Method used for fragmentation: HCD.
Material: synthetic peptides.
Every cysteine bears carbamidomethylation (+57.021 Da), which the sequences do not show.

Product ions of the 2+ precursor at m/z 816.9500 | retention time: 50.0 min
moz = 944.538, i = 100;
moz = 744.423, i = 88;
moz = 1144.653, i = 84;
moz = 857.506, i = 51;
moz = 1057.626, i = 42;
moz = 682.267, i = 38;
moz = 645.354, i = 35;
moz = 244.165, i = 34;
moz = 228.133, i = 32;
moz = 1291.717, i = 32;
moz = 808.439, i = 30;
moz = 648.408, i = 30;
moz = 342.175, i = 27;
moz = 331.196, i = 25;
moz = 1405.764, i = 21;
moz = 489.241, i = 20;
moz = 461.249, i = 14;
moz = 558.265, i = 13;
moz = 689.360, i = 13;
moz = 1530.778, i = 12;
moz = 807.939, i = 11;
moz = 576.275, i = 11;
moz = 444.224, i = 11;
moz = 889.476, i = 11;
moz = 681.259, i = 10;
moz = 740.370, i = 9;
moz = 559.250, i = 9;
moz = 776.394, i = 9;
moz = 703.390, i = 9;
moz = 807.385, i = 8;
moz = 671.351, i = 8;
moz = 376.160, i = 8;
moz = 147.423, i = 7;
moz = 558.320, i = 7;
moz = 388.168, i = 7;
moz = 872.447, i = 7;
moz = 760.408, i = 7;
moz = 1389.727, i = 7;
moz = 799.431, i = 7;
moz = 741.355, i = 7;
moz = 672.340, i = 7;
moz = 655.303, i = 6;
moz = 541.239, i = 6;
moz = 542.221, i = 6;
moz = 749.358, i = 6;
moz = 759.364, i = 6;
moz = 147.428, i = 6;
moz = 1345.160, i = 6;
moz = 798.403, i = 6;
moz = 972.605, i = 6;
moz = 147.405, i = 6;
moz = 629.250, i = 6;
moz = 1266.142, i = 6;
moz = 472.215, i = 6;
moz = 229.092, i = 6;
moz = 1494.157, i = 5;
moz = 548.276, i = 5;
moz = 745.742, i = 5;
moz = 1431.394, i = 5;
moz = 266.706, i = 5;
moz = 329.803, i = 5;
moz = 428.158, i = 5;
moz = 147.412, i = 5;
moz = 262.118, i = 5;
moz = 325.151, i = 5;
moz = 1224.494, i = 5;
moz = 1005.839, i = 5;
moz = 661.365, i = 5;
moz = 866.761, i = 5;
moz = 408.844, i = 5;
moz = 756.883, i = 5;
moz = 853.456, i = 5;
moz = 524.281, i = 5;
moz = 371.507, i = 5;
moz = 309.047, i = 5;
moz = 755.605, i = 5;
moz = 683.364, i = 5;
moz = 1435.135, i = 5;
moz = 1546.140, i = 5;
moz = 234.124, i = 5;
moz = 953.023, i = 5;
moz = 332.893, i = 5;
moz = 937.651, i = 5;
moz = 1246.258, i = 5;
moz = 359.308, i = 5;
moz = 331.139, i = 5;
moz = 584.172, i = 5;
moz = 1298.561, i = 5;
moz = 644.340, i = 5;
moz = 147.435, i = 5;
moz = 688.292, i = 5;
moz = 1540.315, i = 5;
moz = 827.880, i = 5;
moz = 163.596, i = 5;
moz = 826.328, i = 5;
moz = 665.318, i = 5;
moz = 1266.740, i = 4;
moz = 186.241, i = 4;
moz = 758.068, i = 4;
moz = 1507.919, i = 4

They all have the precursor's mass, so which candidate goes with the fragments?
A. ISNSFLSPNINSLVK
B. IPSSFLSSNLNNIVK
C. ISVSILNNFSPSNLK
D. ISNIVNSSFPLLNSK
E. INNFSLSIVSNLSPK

(E)
Totals of matched b and y ions: 1 for A, 2 for B, 3 for C, 1 for D and 21 for E.

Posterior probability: 99%
Peak identities:
m/z 228.133: b2
m/z 229.092: NN internal
m/z 234.124: NF-CO internal
m/z 244.165: y2
m/z 262.118: NF internal
m/z 325.151: b3-NH3
m/z 331.196: y3
m/z 342.175: b3
m/z 376.160: NNF internal
m/z 461.249: a4
m/z 472.215: b4-NH3
m/z 489.241: b4
m/z 558.265: b5-H2O
m/z 558.320: y5
m/z 559.250: b5-NH3
m/z 576.275: b5
m/z 645.354: y6
m/z 661.365: a6
m/z 671.351: b6-H2O
m/z 689.360: b6
m/z 703.390: y13(2+)
m/z 744.423: y7
m/z 759.364: b7-NH3
m/z 760.408: y14(2+)
m/z 776.394: b7
m/z 807.939: p-H2O(2+)
m/z 808.439: p-NH3(2+)
m/z 857.506: y8
m/z 872.447: b8-NH3
m/z 889.476: b8
m/z 944.538: y9
m/z 1057.626: y10
m/z 1144.653: y11
m/z 1291.717: y12
m/z 1389.727: b13
m/z 1405.764: y13